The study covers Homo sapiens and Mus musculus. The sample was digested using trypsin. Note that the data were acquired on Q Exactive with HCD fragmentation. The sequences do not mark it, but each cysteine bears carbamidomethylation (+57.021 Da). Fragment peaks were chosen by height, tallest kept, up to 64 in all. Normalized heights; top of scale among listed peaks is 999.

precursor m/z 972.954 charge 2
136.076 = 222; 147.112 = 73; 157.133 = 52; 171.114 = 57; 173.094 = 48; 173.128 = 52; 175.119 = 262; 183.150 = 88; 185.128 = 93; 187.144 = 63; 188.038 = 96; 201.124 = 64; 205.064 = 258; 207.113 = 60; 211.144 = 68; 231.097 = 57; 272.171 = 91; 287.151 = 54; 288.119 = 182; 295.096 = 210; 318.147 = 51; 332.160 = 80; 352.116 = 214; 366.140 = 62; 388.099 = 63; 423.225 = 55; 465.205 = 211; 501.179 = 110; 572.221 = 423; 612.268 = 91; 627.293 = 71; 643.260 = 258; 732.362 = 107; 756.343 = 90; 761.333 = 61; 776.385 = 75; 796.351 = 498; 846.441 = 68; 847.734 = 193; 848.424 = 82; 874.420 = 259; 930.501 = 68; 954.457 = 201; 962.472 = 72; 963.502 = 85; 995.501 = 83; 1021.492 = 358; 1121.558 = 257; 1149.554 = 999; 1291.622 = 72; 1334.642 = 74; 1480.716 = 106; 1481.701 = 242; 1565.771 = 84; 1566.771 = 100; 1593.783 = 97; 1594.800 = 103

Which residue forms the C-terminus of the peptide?
E, glutamate.

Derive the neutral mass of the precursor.
1943.893 Da, the result of (m/z minus 1.00728) times 2.

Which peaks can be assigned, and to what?
  157.133 int AL-CO
  171.114 int LG
  185.128 int AL
  205.064 int GM(ox)
  231.097 y2-CH4SO
  287.151 b2-NH3
  288.119 y3-CH4SO
  295.096 y2
  318.147 int LGM(ox)
  332.160 int PSF
  352.116 y3
  465.205 y4
  612.268 y5
  761.333 b6
  796.351 y7
  874.420 b7
  1021.492 b8
  1121.558 a9
  1149.554 b9
  1480.716 b12
  1481.701 y13
  1593.783 b13

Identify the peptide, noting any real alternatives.
FRCPEALFQPSFLGM(ox)E (secure)

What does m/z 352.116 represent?
m/z 352.116 = y3; the last 3 residues (GME), charge 1+.